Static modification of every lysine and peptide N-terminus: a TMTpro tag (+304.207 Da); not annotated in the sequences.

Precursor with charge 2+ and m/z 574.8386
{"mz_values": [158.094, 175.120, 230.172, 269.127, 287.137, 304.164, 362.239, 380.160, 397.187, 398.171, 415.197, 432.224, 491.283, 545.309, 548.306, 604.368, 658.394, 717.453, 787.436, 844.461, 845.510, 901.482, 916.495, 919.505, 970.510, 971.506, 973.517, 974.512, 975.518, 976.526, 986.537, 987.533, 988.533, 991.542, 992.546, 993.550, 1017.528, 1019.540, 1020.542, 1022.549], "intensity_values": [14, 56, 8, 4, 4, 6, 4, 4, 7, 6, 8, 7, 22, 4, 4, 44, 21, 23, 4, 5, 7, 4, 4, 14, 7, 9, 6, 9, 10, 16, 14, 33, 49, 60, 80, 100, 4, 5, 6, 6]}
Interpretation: GELLQER (weak, 50%); or GELIQER (weak, 50%)
I/L variants: identical fragment masses.
Measured neutral mass: 1147.663 Da
Peak labels under the best match:
m/z 158.094: y1-NH3
m/z 175.120: y1
m/z 287.137: y2-NH3
m/z 304.164: y2
m/z 362.239: b1
m/z 415.197: y3-NH3
m/z 432.224: y3
m/z 491.283: b2
m/z 545.309: y4
m/z 604.368: b3
m/z 658.394: y5
m/z 717.453: b4
m/z 787.436: y6
m/z 845.510: b5

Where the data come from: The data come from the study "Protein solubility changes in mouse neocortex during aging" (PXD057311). The sample derives from Mus musculus. Proteins were proteolysed with trypsin. MS2 spectra: HCD, acquired on Orbitrap Exploris 480.